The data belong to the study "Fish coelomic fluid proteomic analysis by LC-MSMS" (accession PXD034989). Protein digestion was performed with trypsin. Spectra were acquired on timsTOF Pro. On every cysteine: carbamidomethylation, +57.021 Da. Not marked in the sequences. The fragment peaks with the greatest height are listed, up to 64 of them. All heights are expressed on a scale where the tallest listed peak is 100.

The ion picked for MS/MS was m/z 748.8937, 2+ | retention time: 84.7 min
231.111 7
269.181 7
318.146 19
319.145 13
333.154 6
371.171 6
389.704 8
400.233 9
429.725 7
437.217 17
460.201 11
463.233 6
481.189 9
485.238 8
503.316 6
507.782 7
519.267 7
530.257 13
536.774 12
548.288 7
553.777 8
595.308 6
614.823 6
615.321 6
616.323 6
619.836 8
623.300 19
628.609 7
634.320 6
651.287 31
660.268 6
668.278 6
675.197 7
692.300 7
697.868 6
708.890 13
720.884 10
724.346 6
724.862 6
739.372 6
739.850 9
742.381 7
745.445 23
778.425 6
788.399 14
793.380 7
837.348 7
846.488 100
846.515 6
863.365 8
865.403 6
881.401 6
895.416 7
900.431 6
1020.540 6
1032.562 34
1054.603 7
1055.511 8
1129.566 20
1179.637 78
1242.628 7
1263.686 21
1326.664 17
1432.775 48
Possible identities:
1. GLM(ox)FWTEIGTVVK	0.99
Mods: oxidation on M3
Error: -1.1 ppm
Explained intensity: 44%
Cleavages seen: 6 of 12
Neutral mass: 1495.773 Da
Order taken from the database: G1-L2, E7-I8, G9-K13
Ion assignments:
503.316	y5
745.445	y7
846.488	y8
1032.562	y9
1179.637	y10
1326.664	y11
318.146	b3
651.287	b5
507.782	y9-H2O++
863.365	b7-H2O
623.300	a5
481.189	internal M(ox)FW
530.257	internal WTEI